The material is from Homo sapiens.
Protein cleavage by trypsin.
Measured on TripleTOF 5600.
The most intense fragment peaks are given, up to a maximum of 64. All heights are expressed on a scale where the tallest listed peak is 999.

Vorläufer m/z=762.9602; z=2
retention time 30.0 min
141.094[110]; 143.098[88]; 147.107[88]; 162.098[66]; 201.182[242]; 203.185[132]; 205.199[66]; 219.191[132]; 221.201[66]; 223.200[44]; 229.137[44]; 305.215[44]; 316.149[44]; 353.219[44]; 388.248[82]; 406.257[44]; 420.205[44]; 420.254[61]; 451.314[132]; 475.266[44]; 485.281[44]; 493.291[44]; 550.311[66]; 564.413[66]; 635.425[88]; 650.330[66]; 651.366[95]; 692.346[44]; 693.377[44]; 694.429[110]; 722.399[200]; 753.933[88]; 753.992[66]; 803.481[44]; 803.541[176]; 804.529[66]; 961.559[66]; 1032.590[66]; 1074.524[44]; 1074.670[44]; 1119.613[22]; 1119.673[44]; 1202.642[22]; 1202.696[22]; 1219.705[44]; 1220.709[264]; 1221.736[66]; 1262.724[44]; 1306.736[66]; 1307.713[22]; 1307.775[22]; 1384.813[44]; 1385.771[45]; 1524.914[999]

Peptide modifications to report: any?
Yes, the peptide bears an iTRAQ 8-plex tag on the N-terminus and an iTRAQ 8-plex tag on K10.

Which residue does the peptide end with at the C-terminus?
Lysine (K)

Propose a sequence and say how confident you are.
[iTRAQ8plex]-TSTGAPAAIK[iTRAQ8plex]
Est. probability: 99%
Competing matches: n/a

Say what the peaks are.
305.215 tag ion; 406.257 b1; 451.314 y1; 493.291 b2; 564.413 y2; 651.366 b4; 722.399 b5; 803.541 y5; 1119.673 y9